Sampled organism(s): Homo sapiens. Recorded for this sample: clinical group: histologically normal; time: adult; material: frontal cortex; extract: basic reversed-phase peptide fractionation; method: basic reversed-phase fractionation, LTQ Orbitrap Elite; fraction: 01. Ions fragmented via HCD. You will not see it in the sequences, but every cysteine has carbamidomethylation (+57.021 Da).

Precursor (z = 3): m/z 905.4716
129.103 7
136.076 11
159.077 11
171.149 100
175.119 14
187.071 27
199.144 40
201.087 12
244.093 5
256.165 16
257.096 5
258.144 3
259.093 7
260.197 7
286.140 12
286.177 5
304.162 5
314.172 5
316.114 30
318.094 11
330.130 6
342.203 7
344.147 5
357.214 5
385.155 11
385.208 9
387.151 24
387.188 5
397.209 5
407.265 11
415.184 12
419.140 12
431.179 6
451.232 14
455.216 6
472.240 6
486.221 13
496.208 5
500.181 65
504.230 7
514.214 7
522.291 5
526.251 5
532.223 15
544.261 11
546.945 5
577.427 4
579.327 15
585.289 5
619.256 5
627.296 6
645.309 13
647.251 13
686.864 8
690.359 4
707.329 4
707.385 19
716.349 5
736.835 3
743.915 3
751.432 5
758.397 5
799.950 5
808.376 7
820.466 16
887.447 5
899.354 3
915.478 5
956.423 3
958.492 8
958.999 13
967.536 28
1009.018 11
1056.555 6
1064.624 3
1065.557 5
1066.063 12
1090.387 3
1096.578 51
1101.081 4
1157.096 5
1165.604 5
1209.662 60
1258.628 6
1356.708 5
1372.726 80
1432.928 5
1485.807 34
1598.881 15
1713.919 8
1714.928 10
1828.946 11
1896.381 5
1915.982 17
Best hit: VVGEEALTSDDLLYLEFLQKFER, probability 0.99
Modifications: none; Elemental formula: C124H192N28O40; Monoisotopic mass: 2713.3851 Da; Precursor mass error: +2.9 ppm; Cleavages seen: 21 of 22; Species: Homo sapiens; Order not shown by the fragments: none
Fragment ions: 136.08 Imm-Y; 159.08 int(GE-CO); 171.15 a2; 175.12 y1; 187.07 int(GE); 199.14 b2; 201.09 int(EA); 256.17 b3; 259.09 int(EE); 286.14 int(VGE); 286.18 int(ALT); 304.16 y2; 314.17 int(EAL); 316.11 int(GEE); 318.09 int(SDD); 330.13 int(EEA); 342.20 int(DLL); 344.15 int(DDL); 357.21 a4; 385.21 b4; 387.15 int(GEEA); 415.18 int(VGEE); 419.14 int(TSDD); 431.18 int(SDDL); 451.23 y3; 579.33 y4; 585.29 b6; 686.86 y10²⁺; 690.36 y5-NH3; 707.39 y5; 799.95 y12²⁺; 820.47 y6; 958.49 y15²⁺; 959.00 y15²⁺ isotope; 967.54 y7; 1009.02 y16²⁺; 1056.56 y17-H2O²⁺; 1065.56 y17²⁺; 1066.06 y17²⁺ isotope; 1096.58 y8; 1101.08 y18²⁺; 1157.10 y19-NH3²⁺; 1165.60 y19²⁺; 1209.66 y9; 1258.63 y21²⁺; 1372.73 y10; 1485.81 y11; 1598.88 y12; 1713.92 y13; 1714.93 y13 isotope; 1828.95 y14; 1915.98 y15